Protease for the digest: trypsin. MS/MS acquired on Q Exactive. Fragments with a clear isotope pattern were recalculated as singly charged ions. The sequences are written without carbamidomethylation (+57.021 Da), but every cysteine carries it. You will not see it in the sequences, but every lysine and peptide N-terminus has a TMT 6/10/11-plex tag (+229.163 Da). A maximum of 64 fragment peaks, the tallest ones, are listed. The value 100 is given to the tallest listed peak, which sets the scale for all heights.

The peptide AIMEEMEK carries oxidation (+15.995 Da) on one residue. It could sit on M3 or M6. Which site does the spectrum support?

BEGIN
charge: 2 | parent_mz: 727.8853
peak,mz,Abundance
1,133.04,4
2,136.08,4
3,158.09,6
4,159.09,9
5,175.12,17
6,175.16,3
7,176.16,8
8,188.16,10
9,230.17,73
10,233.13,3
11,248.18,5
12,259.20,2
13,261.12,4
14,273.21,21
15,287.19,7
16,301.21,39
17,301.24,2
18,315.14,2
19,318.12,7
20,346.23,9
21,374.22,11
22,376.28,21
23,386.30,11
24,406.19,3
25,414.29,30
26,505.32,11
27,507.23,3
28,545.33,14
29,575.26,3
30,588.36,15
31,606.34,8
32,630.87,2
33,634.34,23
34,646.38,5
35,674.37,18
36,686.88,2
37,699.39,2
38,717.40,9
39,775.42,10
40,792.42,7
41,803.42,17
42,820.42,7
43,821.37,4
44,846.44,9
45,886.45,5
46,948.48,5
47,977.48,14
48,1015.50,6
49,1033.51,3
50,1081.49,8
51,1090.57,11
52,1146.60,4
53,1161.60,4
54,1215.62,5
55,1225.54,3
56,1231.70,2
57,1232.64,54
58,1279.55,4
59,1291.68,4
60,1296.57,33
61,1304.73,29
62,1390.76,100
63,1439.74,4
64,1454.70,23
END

AIMEEM[+15.9949]EK, with M6 as the site. A fit to b_3+ at 545.33, b_4+ at 674.37 and b_5+ at 803.42 is obtained with M6 and not with M3.

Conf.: 0.99
Fragment assignments: whole tag (230.17); a_1+ (273.21); b_1+ (301.21); y_1+ (376.28); a_2+ (386.30); b_2+ (414.29); y_2+ (505.32); b_3+ (545.33); y_3-CH4SO+ (588.36); y_3-H2O+ (634.34); a_4+ (646.38); b_4+ (674.37); y_4-CH4SO+ (717.40); a_5+ (775.42); b_5+ (803.42); y_5-CH4SO+ (846.44); b_6-CH4SO+ (886.45); y_6-CH4SO+ (977.48); b_7-CH4SO+ (1015.50); y_7-CH4SO+ (1090.57)